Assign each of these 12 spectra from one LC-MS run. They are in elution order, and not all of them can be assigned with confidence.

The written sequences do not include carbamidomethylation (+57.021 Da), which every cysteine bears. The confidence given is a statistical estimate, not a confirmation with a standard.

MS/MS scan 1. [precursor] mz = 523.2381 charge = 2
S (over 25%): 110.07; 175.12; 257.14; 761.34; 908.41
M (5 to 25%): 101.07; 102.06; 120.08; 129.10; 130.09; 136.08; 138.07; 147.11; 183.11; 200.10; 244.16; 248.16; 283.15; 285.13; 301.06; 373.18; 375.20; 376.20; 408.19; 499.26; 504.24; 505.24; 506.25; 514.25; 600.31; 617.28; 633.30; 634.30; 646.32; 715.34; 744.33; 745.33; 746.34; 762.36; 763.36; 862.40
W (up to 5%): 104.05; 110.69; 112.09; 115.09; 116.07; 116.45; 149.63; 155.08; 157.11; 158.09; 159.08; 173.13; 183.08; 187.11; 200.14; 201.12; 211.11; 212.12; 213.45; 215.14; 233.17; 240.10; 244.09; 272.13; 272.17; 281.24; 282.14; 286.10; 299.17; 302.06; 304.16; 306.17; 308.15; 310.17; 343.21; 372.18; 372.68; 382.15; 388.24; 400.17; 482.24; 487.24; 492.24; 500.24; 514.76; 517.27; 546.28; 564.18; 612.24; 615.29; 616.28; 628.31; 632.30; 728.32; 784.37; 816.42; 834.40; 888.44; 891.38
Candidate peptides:
1) HFDET[Formyl]VNR - 85%
2) something else - 15%
Labelled peaks: 110.07 = imm. H; 908.41 = y7; 761.34 = y6; 175.12 = y1; 257.14 = a2; 285.13 = b2; 646.32 = y5; 120.08 = imm. F; 499.26 = y4-H2O; 102.06 = imm. E; 272.13 = y2-NH3; 628.31 = y5-H2O; 158.09 = y1-NH3; 382.15 = b3-H2O; 112.09 = imm. R-NH3; 891.38 = y7-NH3; 157.11 = y1-H2O; 517.27 = y4

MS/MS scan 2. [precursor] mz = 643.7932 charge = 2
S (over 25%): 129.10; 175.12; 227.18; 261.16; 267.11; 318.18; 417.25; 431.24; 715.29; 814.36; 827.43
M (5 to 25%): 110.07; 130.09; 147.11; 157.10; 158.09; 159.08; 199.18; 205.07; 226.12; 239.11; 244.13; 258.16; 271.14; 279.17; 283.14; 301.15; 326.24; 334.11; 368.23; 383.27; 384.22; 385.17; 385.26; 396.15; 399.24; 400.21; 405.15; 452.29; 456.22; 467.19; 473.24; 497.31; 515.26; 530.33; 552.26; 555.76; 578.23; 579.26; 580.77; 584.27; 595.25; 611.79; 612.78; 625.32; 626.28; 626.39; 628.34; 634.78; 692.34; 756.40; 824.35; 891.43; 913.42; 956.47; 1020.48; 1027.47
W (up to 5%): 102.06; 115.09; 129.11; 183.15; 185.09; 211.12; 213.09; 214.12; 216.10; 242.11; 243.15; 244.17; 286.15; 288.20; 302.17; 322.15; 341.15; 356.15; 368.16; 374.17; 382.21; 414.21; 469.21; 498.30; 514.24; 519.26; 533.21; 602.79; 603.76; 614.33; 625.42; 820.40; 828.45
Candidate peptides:
1) [Formyl]-THEAQIQEM[Oxidation]R - 85%
2) something else - 15%
Labelled peaks: 175.12 = y1; 267.11 = b2; 827.43 = y7-CH4SO; 396.15 = b3; 110.07 = imm. H; 891.43 = y7; 634.78 = precursor-H2O++; 239.11 = a2; 467.19 = b4; 1020.48 = y8; 756.40 = y6-CH4SO; 579.26 = y4; 595.25 = b5; 515.26 = y4-CH4SO; 692.34 = y5; 628.34 = y5-CH4SO; 611.79 = precursor-CH4SO++; 158.09 = y1-NH3; 258.16 = y2-CH4SO; 368.16 = a3; 322.15 = y2; 102.06 = a1; 820.40 = y6; 129.11 = imm. R

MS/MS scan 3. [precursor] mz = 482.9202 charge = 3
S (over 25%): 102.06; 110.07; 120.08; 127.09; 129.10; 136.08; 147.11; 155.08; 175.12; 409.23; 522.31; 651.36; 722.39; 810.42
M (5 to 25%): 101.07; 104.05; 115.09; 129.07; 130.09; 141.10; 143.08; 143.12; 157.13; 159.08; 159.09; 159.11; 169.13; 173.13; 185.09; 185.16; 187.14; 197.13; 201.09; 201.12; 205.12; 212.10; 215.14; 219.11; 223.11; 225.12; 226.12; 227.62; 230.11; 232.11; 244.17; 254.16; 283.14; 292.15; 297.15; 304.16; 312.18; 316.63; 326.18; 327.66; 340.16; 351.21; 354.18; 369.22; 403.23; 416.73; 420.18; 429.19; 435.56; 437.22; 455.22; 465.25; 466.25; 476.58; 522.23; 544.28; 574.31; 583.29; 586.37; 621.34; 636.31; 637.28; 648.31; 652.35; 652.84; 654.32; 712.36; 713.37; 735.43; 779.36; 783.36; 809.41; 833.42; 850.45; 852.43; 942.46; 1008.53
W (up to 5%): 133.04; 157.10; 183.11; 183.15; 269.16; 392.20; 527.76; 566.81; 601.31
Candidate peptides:
1) AAPGAAGTQAELPHR - 99%
Labelled peaks: 409.23 = y3; 175.12 = y1; 110.07 = imm. H; 722.39 = y6; 522.31 = y4; 651.36 = y5; 102.06 = imm. E; 115.09 = a2; 101.07 = imm. Q; 226.12 = internal APG; 143.08 = b2; 205.12 = y3++; 297.15 = b4; 455.22 = internal PGAAGT; 312.18 = y2; 1008.53 = y9; 652.84 = y13++; 230.11 = internal AGT; 850.45 = y7; 435.56 = y13+++; 354.18 = internal PGAAG; 212.10 = internal AGT-H2O; 416.73 = y7-H2O++; 326.18 = y5++; 833.42 = y7-NH3; 269.16 = a4

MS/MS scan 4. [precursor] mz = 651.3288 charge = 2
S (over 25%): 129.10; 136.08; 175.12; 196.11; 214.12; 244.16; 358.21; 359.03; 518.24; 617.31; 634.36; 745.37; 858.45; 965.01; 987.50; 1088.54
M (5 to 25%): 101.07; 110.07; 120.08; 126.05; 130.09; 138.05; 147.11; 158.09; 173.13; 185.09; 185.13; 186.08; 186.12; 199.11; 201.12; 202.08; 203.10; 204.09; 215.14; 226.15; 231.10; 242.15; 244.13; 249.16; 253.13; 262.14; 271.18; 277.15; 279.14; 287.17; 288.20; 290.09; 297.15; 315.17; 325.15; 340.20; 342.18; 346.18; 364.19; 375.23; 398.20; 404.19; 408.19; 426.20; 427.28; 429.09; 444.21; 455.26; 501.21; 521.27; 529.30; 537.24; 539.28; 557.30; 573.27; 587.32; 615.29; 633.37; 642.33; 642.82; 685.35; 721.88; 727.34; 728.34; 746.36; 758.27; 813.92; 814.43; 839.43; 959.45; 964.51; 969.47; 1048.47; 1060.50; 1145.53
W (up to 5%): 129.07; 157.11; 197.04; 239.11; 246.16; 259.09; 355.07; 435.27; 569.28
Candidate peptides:
1) [Formyl]-GKTEIQVNCPK - 75%
2) GK[Formyl]TEIQVNCPK - 15%
Labelled peaks under the best match: 129.10 = y1-H2O; 745.37 = y6; 858.45 = y7; 987.50 = y8; 244.16 = y2; 518.24 = y4; 196.11 = b2-H2O; 617.31 = y5; 1088.54 = y9; 214.12 = b2; 147.11 = y1; 728.34 = y6-NH3; 315.17 = b3; 444.21 = b4; 404.19 = y3; 297.15 = b3-H2O; 426.20 = b4-H2O; 186.12 = a2; 130.09 = y1-NH3; 231.10 = internal TE; 242.15 = internal IQ; 557.30 = b5; 642.82 = precursor-NH3++; 529.30 = a5; 342.18 = internal QVN; 226.15 = y2-H2O; 455.26 = internal IQVN; 501.21 = y4-NH3; 101.07 = imm. Q; 539.28 = b5-H2O; 685.35 = b6; 203.10 = internal TE-CO; 287.17 = a3

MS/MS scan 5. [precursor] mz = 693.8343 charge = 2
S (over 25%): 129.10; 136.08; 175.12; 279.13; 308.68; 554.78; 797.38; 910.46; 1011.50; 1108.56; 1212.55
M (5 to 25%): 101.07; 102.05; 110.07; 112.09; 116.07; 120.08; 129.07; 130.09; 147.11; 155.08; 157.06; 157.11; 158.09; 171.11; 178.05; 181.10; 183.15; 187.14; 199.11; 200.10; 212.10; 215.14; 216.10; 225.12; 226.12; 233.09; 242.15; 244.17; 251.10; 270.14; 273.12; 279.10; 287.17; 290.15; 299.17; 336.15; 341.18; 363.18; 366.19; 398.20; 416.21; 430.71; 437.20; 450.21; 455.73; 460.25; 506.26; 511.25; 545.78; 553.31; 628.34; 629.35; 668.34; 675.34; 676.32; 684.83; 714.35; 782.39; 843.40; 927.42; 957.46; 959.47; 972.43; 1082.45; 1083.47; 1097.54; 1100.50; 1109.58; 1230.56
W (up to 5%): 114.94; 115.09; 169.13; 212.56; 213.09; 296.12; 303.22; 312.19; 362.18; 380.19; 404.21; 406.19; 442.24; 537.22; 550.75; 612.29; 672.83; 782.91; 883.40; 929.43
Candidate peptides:
1) [Formyl]-QLQEEDRGIDR - 90%
Labelled peaks: 175.12 = y1; 308.68 = y5++; 1212.55 = b10; 684.83 = precursor-H2O++; 366.19 = y6++; 972.43 = y8-NH3; 270.14 = b2; 460.25 = y4; 242.15 = a2; 101.07 = imm. Q; 398.20 = b3; 843.40 = y7-NH3; 158.09 = y1-NH3; 102.05 = imm. E; 129.07 = a1; 112.09 = imm. R-NH3; 290.15 = y2; 430.71 = y7++; 273.12 = y2-NH3; 157.11 = y1-H2O; 714.35 = y6-NH3; 157.06 = b1; 927.42 = b7; 1100.50 = y9-NH3; 442.24 = y4-H2O; 380.19 = b3-H2O; 550.75 = y9-NH3++
Looks chimeric with: YDPTIEDSYRK/2 at m/z 693.83, with 147.11 = y1; 279.10 = b2; 303.22 = y2; 553.31 = y4; 668.34 = y5; 797.38 = y6; 910.46 = y7; 1108.56 = y9

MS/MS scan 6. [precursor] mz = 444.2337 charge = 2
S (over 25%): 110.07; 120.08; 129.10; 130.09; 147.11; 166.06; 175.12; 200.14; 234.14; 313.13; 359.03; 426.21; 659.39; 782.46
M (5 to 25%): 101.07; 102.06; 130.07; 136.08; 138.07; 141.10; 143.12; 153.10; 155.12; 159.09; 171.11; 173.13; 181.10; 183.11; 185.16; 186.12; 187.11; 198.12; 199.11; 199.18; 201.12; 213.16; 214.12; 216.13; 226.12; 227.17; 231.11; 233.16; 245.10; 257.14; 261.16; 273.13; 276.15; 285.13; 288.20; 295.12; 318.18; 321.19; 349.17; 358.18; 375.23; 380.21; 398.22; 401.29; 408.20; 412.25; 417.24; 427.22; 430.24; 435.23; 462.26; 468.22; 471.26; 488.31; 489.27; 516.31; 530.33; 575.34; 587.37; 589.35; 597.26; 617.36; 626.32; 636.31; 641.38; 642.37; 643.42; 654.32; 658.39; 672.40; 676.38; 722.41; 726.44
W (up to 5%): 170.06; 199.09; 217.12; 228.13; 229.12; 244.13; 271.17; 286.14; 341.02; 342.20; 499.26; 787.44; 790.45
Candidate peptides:
1) [Formyl]-HFLLDSK - 90%
Labelled peaks: 234.14 = y2; 129.10 = y1-H2O; 166.06 = b1; 110.07 = imm. H; 313.13 = b2; 147.11 = y1; 426.21 = b3; 120.08 = imm. F; 130.09 = y1-NH3; 285.13 = a2; 575.34 = y5; 216.13 = y2-H2O; 636.31 = b5-H2O; 722.41 = y6; 261.16 = internal FL; 349.17 = y3; 462.26 = y4; 199.18 = internal LL-CO; 295.12 = b2-H2O; 138.07 = a1; 435.23 = precursor-H2O++; 654.32 = b5; 233.16 = internal FL-CO; 398.22 = a3; 227.17 = internal LL; 408.20 = b3-H2O; 201.12 = internal LD-CO; 489.27 = internal FLLD; 342.20 = internal LLD; 217.12 = y2-NH3; 229.12 = internal LD

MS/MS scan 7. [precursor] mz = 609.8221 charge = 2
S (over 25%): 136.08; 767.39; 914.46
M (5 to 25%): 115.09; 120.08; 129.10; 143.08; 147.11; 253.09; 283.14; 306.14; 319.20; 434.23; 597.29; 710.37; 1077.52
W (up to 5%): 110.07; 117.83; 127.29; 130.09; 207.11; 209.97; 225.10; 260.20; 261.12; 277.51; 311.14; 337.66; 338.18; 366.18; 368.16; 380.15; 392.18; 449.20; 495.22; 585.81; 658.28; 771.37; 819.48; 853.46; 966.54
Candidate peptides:
1) [Formyl]-SHLEYLSTLK - 65%
2) S[Formyl]HLEYLSTLK - 10%
3) something else - 25%
Labelled peaks under the best match: 136.08 = imm. Y; 253.09 = b2; 147.11 = y1; 129.10 = y1-H2O; 130.09 = y1-NH3; 658.28 = b5; 110.07 = imm. H; 771.37 = b6; 260.20 = y2; 853.46 = y7; 225.10 = a2; 366.18 = b3; 338.18 = a3; 495.22 = b4; 966.54 = y8

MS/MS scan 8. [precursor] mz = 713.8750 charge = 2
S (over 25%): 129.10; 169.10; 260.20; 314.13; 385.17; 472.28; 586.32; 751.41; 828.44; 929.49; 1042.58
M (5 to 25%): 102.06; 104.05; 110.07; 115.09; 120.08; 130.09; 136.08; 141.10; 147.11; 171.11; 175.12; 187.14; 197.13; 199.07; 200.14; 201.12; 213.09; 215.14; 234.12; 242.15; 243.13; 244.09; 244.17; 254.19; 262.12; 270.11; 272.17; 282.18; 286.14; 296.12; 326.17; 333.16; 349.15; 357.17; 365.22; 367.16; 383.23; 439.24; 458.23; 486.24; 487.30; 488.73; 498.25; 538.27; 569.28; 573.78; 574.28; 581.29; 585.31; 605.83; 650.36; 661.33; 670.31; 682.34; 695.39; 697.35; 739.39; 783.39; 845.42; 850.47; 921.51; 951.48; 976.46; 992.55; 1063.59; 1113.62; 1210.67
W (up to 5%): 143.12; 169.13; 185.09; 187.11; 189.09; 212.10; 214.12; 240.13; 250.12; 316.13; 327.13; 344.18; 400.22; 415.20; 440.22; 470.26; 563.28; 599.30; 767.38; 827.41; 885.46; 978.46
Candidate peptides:
1) [Formyl]-STPAITLENPDIK - 85%
2) something else - 15%
Labelled peaks: 929.49 = y8; 385.17 = b4; 314.13 = b3; 169.10 = internal PA; 472.28 = y4; 129.10 = y1-H2O; 828.44 = y7; 1042.58 = y9; 260.20 = y2; 586.32 = y5; 147.11 = y1; 296.12 = b3-H2O; 141.10 = internal PA-CO; 1113.62 = y10; 282.18 = internal PAI; 498.25 = b5; 215.14 = internal IT; 581.29 = b6-H2O; 367.16 = b4-H2O; 383.23 = internal TPAI; 357.17 = a4; 213.09 = internal PD; 605.83 = y11++; 130.09 = y1-NH3; 243.13 = internal LE; 187.14 = internal IT-CO; 326.17 = internal PDI; 1210.67 = y11; 697.35 = y6-H2O; 286.14 = a3; 199.07 = b2-H2O; 197.13 = internal IT-H2O; 102.06 = imm. E; 244.09 = internal EN; 212.10 = internal NP; 189.09 = a2; 440.22 = internal NPDI; 327.13 = internal NPD; 599.30 = b6; 470.26 = a5; 344.18 = internal TLE; 185.09 = internal PD-CO

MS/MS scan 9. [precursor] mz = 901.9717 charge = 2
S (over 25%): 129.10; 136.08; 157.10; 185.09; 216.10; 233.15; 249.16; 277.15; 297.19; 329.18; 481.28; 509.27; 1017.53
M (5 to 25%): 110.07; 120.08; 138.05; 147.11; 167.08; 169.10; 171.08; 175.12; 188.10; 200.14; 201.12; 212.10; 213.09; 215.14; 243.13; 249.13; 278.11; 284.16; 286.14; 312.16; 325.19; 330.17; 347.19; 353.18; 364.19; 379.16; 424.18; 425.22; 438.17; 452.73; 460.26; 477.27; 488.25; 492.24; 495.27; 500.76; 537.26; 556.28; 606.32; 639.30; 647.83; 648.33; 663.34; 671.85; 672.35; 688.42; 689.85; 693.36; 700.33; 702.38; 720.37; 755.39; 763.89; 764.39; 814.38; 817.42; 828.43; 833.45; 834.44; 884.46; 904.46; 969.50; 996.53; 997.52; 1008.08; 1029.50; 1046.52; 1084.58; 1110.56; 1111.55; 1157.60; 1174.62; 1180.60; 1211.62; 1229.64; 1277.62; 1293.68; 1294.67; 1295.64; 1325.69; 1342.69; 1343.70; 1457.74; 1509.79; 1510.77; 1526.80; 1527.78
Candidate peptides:
1) YLPSPAKPDPNLYNTL - 99%
Labelled peaks: 136.08 = imm. Y; 249.16 = a2; 297.19 = internal PAK; 509.27 = internal PAKPD; 277.15 = b2; 481.28 = internal PSPAK; 329.18 = y3-H2O; 233.15 = y2; 1180.60 = b11; 834.44 = y7; 1343.70 = y12 13C; 215.14 = y2-H2O; 1342.69 = y12; 325.19 = internal PNL; 700.33 = internal PDPNLY; 1526.80 = y14; 330.17 = y3-NH3; 969.50 = b9; 1046.52 = y9; 1325.69 = y12-NH3; 1029.50 = y9-NH3; 492.24 = y4-H2O; 817.42 = y7-NH3; 663.34 = y12-NH3++; 672.35 = y12++ 13C; 379.16 = internal YNT; 764.39 = y14++ 13C; 488.25 = internal PNLY; 347.19 = y3; 1293.68 = b12; 671.85 = y12++; 606.32 = y5-NH3; 1174.62 = y10; 755.39 = y14-NH3++; 1509.79 = y14-NH3; 763.89 = y14++; 720.37 = y6-NH3; 1157.60 = y10-NH3

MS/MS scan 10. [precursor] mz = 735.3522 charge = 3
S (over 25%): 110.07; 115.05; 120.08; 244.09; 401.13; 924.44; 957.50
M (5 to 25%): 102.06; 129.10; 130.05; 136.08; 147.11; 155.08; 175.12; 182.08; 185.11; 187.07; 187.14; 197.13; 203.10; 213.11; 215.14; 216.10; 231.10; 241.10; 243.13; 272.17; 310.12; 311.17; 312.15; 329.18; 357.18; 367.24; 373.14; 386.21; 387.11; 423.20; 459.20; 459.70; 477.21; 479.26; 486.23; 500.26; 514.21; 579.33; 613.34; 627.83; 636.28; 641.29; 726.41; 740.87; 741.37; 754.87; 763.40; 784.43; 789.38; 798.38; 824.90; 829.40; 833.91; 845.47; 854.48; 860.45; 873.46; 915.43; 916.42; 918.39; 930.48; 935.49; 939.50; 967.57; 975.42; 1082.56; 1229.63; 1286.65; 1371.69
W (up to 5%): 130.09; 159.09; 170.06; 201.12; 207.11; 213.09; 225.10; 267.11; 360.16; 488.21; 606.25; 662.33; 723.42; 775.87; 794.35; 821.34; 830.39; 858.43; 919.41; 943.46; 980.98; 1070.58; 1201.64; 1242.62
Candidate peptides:
1) GGELPLRPDFFGPSQEHSAY - 99%
Labelled peaks: 244.09 = b3; 924.44 = y16++; 120.08 = imm. F; 115.05 = b2; 110.07 = imm. H; 102.06 = imm. E; 136.08 = imm. Y; 975.42 = y9; 459.70 = y8++; 915.43 = y16-H2O++; 477.21 = y4; 216.10 = a3; 918.39 = y8; 182.08 = y1; 367.24 = internal PLR; 357.18 = b4; 329.18 = a4; 1082.56 = b10; 1286.65 = b12; 935.49 = b9; 459.20 = y4-H2O; 1229.63 = b11; 360.16 = internal PDF; 723.42 = b7; 980.98 = y17++; 821.34 = y7; 488.21 = y9++; 1201.64 = a11; 606.25 = y5

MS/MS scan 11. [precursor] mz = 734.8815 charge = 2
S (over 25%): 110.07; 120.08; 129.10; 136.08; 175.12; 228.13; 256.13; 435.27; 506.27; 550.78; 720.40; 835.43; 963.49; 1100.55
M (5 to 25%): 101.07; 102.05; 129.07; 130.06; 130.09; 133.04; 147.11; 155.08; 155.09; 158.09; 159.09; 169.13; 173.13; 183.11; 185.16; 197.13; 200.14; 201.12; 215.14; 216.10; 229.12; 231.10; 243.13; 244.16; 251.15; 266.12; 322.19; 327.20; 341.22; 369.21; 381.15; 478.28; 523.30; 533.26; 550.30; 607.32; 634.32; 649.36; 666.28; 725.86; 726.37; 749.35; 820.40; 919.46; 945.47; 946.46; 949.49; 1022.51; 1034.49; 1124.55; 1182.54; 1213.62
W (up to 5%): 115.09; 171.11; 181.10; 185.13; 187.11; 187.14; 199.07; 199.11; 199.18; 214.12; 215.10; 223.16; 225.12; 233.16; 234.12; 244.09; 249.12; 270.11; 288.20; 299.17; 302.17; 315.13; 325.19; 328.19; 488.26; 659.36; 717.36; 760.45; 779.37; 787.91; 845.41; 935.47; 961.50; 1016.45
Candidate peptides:
1) [Formyl]-NLLHQDAVDLFR - 85%
2) something else - 15%
Labelled peaks: 110.07 = imm. H; 1100.55 = y9; 963.49 = y8; 550.78 = y9++; 256.13 = b2; 835.43 = y7; 435.27 = y3; 120.08 = imm. F; 720.40 = y6; 175.12 = y1; 228.13 = a2; 506.27 = b4; 946.46 = y8-NH3; 726.37 = precursor-NH3++; 266.12 = internal HQ; 369.21 = b3; 550.30 = y4; 201.12 = internal DL-CO; 634.32 = b5; 607.32 = y10++; 649.36 = y5; 1034.49 = b9; 1213.62 = y10; 251.15 = internal LH; 749.35 = b6; 101.07 = imm. Q; 478.28 = a4; 820.40 = b7; 216.10 = internal QD-CO; 158.09 = y1-NH3; 229.12 = internal DL; 341.22 = a3; 919.46 = b8; 381.15 = internal HQD; 322.19 = y2; 215.10 = internal VD; 244.09 = internal QD; 328.19 = internal VDL; 223.16 = internal LH-CO; 187.11 = internal VD-CO; 488.26 = b4-H2O; 315.13 = internal QDA; 171.11 = internal AV

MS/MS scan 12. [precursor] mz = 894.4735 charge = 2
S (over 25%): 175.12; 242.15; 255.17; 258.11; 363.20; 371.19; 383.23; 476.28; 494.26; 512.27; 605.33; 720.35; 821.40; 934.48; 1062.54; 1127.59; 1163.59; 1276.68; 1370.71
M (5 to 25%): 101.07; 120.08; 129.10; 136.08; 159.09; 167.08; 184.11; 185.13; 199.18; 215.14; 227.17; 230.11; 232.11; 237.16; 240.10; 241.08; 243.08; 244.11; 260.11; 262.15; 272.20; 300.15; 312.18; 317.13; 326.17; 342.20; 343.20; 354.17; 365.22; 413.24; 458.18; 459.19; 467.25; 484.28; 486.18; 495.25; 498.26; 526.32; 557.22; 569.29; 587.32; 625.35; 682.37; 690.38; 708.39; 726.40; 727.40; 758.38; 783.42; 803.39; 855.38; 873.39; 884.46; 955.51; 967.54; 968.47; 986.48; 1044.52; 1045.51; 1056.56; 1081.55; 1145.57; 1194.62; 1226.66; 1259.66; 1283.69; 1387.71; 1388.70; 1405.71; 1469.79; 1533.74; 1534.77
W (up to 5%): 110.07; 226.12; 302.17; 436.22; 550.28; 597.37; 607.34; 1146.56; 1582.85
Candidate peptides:
1) [Formyl]-ILQELTQLTDELTSR - 50%
2) something else - 50%
Labelled peaks: 1163.59 = y10; 255.17 = b2; 512.27 = b4; 821.40 = y7; 258.11 = internal QE; 934.48 = y8; 383.23 = b3; 605.33 = y5; 1062.54 = y9; 1276.68 = y11; 363.20 = y3; 720.35 = y6; 175.12 = y1; 476.28 = y4; 371.19 = internal LQE; 242.15 = internal LQ; 494.26 = b4-H2O; 1405.71 = y12; 262.15 = y2; 1045.51 = y9-NH3; 101.07 = imm. Q; 726.40 = b6; 365.22 = b3-H2O; 625.35 = b5; 227.17 = a2; 708.39 = b6-H2O; 230.11 = internal TQ; 1145.57 = y10-H2O; 1044.52 = y9-H2O; 237.16 = b2-H2O; 1388.70 = y12-H2O 13C; 240.10 = internal QE-H2O; 967.54 = b8; 484.28 = a4; 1259.66 = y11-NH3; 215.14 = internal LT; 758.38 = y13-H2O++; 343.20 = internal LTQ; 1387.71 = y12-H2O; 587.32 = y5-H2O; 803.39 = y7-H2O; 607.34 = b5-H2O; 1146.56 = y10-NH3

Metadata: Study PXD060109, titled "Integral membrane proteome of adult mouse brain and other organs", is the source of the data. In terms of species, the sample is from Mus musculus. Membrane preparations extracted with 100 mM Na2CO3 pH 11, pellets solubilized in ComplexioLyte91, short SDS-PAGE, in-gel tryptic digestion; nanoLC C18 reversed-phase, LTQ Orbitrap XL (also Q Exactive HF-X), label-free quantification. Sample details: genotype: wild type; material: spleen; extract: integral membrane fraction (carbonate-extracted); time: adult. Proteins were digested with trypsin.